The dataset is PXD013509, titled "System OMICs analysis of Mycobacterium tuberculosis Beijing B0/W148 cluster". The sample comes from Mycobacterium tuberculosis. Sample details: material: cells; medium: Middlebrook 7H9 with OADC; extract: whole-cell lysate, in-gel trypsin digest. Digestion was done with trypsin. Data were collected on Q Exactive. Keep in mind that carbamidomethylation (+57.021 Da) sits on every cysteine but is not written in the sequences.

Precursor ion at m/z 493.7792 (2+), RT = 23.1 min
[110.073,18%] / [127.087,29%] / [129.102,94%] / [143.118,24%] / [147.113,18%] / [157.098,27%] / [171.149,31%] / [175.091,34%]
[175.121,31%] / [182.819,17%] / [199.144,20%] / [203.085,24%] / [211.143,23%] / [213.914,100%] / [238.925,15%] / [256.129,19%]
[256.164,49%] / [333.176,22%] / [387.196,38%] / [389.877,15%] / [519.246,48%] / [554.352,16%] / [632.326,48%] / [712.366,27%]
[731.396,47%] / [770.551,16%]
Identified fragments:
- y1, 147.11
- y3, 333.18
- y5, 519.25
- y6, 632.33
- y7, 731.40
- b2, 157.10
- b3, 256.16
- a2, 129.10
- internal-VV-CO, 171.15
- internal-VV, 199.14
Leading candidate: GVVVIGEGEK [near certain]
Molecular formula: C43H75N11O15
Precursor error: -0.6 ppm
Share of listed intensity explained: 48%
Cleavages seen: 6 of 9
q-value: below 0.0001
Protein: Fructose-1,6-bisphosphatase class 2 (glpX, P9WN21)
Protein's organism: Mycobacterium tuberculosis
Residues the ladder does not order: G1-V2, G6-E7, G8-E9